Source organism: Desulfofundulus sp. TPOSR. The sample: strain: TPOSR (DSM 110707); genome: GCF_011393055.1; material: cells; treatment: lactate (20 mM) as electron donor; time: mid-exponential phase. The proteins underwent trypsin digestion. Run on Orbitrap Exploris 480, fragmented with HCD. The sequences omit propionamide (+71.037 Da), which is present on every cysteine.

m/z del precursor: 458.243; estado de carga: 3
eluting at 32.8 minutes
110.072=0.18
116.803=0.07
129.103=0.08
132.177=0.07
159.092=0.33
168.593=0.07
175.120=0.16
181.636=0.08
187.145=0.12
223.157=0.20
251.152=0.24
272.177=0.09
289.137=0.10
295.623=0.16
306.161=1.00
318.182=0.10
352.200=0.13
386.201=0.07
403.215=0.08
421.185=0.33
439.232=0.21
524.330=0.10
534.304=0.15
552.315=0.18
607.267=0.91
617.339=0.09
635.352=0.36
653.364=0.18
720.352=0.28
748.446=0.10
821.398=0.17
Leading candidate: HLTSITLWDMR
Confidence in the match: firm
Runners-up: n/a
Mods: none; Molecular formula: C61H97N17O17S; Theoretical neutral mass: 1371.6969 Da; Intensity explained: 86%; Backbone bonds with an ion: 9 of 10; Protein: sulfate adenylyltransferase (SAMN02745219_03055, A0A1M6L4S9); Neutral mass: 1371.707 Da; Order taken from the database: H1-L2
Annotation:
y1 175.12
y2 306.16
y3 421.19
y4 607.27
y5 720.35
y6 821.40
b2 251.15
b3 352.20
b4 439.23
b5 552.32
b6 653.36
y2-17 289.14
y4-17^2+ 295.62
b5-18 534.30
b6-18 635.35
b6-18^2+ 318.18
b7-18 748.45
a2 223.16
imm H 110.07
imm W 159.09